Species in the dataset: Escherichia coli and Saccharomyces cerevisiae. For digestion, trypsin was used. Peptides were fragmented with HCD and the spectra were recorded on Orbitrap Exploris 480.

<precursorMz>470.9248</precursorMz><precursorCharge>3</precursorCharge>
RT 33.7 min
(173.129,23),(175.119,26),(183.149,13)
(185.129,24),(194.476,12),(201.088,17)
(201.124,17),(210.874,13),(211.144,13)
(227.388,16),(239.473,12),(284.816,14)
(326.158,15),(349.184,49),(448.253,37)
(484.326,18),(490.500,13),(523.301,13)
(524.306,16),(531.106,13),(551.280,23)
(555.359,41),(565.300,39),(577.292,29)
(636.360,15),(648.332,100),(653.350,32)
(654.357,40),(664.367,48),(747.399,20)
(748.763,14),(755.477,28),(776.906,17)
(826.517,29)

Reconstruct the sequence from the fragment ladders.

For precursor m/z 470.9248 and charge 3+: neutral mass 1409.753 Da.

y-ion ladder, read starting at the C-terminus, from H2O plus a proton (19.018):
y1 175.119: +156.101 = R
y3 349.184: +174.065 = possibly S + S
y4 448.253: +99.069 = V
y5 577.292: +129.039 = E
y6 648.332: +71.040 = A
y7 747.399: +99.067 = V
From the last y ion to the whole peptide (MH+): 663.36 = an unresolved gap

b-ion ladder, read starting at the N-terminus, from a single proton (1.007):
b2 211.144: +210.137 = possibly L/I + P
b? 565.300: +354.156 = an unresolved gap
b? 664.367: +99.067 = V

Together the steps give [210.137 Da][354.156 Da]VVAEV[174.065 Da]R, with each open stretch written as its mass.

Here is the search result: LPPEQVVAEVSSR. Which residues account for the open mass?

210.137 Da is LP, whose residues add up to 210.137.
354.156 Da is PEQ, whose residues add up to 354.154.
174.065 Da is SS, whose residues add up to 174.064.
The peptide's calculated mass is 1409.751 Da.

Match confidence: almost certain, 99%
Marked peaks: y1 (175.119), y3 (349.184), y4 (448.253), y5 (577.292), y6 (648.332), y7 (747.399), b2 (211.144), b5 (565.300), b6 (664.367), a2 (183.149), internal AE (201.088), internal PPEQV (551.280)